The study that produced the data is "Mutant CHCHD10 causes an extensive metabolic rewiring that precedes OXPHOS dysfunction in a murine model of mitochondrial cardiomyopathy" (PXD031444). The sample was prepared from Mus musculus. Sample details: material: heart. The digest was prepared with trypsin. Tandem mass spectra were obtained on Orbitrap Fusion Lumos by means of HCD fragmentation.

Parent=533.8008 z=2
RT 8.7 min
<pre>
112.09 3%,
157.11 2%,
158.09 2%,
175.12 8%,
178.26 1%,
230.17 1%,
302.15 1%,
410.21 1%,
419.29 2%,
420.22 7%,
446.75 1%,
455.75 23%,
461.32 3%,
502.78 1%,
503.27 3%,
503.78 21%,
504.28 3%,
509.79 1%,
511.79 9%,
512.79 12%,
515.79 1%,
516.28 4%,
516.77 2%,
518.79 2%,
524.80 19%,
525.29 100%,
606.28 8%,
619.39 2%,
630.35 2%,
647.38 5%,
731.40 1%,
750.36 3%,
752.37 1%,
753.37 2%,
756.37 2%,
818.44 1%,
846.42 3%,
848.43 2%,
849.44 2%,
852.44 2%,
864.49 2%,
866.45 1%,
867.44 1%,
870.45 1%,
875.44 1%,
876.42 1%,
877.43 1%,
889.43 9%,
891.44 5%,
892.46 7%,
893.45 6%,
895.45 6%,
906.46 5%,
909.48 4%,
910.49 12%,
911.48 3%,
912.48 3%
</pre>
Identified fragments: 175.12 y1, 420.22 y4, 606.28 y6, 461.32 b1, 647.38 b3, 446.75 b6²⁺, 157.11 y1-H2O, 158.09 y1-NH3, 302.15 y3-NH3, 630.35 b3-NH3, 731.40 b4-NH3, 818.44 b5-NH3, 619.39 a3, 524.80 precursor-H2O²⁺, 525.29 precursor-NH3²⁺, 112.09 imm(R-NH3)
Leading candidate: (+304.21)-RGETSGR 0.70
Precursor neutral mass: 1065.587 Da